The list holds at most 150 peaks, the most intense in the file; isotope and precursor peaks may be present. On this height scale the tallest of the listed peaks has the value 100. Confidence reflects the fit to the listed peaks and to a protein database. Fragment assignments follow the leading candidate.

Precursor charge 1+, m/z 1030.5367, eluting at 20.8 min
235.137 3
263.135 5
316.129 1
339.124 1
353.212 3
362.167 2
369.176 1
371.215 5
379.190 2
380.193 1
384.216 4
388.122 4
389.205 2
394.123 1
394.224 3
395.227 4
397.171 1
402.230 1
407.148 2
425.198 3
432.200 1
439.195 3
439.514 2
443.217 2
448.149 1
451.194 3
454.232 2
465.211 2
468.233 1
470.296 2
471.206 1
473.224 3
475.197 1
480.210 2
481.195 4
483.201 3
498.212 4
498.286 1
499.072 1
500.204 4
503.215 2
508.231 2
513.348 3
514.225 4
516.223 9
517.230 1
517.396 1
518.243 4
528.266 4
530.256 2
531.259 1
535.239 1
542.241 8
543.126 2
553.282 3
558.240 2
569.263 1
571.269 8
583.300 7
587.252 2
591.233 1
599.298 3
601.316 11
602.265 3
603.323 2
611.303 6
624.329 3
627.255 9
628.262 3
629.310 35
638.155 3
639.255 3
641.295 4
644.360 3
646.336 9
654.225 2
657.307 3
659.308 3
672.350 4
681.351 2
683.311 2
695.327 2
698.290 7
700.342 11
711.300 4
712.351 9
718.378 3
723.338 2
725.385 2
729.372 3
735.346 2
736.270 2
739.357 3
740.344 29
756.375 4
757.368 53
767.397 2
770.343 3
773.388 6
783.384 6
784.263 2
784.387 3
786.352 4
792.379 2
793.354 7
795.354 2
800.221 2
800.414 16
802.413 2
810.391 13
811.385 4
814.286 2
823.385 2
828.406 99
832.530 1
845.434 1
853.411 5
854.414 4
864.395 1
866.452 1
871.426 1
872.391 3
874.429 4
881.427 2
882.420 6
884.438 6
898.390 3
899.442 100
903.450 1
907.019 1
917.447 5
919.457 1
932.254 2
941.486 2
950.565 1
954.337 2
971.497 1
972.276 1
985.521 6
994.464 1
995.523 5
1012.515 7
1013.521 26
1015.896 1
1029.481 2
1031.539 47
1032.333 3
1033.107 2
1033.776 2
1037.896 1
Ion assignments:
402.230: y4
644.360: y6 +EL
516.223: b4
629.310: b5 +L
757.368: b6 +Q
828.406: b7 +A
899.442: b8 +A
384.216: y4-18
498.286: y5-17
756.375: y7-17
884.438: y8-18
498.212: b4-18
611.303: b5-18
739.357: b6-18
740.344: b6-17
810.391: b7-18
881.427: b8-18
882.420: b8-17
601.316: a5
729.372: a6
800.414: a7
1012.515: p-18
517.230: b4 M+1
811.385: b7-18 M+1
First choice: KEEELQAAL, 0.99
PTMs: none | Molecular formula: C44H75N11O17 | Calculated monoisotopic mass: 1029.5342 Da | Precursor error: -4.7 ppm | Bonds covered: 6 of 8 | Residues the ladder does not order: K1-E3

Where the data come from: The sample is from Homo sapiens. Conditions of this sample: material: pleural effusion cells; clinical group: epithelioid malignant pleural mesothelioma; extract: HLA class I peptides (W6/32 immunoprecipitation). Digestion protocol: none (no protease). MS/MS acquired on Bruker Daltonics timsTOF series.